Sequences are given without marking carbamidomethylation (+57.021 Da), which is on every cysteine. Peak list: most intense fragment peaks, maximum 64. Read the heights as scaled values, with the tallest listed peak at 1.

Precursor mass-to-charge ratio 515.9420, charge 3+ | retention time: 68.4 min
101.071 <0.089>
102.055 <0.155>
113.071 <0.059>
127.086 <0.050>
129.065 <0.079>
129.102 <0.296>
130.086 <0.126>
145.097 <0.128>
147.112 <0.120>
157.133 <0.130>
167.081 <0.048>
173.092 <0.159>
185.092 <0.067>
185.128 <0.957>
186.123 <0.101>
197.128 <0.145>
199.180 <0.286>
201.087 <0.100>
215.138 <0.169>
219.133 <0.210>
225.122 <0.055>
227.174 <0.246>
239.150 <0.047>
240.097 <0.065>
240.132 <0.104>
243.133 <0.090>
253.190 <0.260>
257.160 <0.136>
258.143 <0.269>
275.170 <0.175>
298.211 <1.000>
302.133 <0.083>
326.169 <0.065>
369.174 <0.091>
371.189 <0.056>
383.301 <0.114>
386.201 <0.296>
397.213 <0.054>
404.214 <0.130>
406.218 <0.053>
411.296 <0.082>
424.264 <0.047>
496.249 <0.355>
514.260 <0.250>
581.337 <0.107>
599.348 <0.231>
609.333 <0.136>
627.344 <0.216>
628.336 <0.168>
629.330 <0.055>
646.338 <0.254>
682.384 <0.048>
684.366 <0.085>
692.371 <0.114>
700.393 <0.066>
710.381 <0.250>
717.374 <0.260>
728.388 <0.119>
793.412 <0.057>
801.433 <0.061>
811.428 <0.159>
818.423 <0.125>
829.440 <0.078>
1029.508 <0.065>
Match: EIRDLTTAEIEQK
How sure: 0.99
Alternatives: nothing close
Mods: none | Molecular formula: C65H112N18O25 | Calculated monoisotopic mass: 1544.8046 Da | Error: -0.3 ppm | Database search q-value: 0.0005 | Taxon: Bacillus subtilis | Measured neutral mass: 1544.804 Da | Termini: one end was not made by the enzyme
Ions assigned:
147.112 y1
275.170 y2
404.214 y3
646.338 y5
717.374 y6
818.423 y7
243.133 b2
514.260 b4
627.344 b5
728.388 b6
829.440 b7
1029.508 b9
129.102 y1-H2O
130.086 y1-NH3
257.160 y2-H2O
258.143 y2-NH3
386.201 y3-H2O
225.122 b2-H2O
496.249 b4-H2O
609.333 b5-H2O
710.381 b6-H2O
811.428 b7-H2O
406.218 b7-H2O++
102.055 a1
215.138 a2
599.348 a5
700.393 a6
302.133 int(TAE)
371.189 int(IEQ)
101.071 imm. Q

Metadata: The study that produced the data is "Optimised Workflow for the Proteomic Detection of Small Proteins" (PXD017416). Sample species: Bacillus subtilis subsp. subtilis str. 168. Enzyme used for proteolysis: trypsin. Fragmentation = HCD.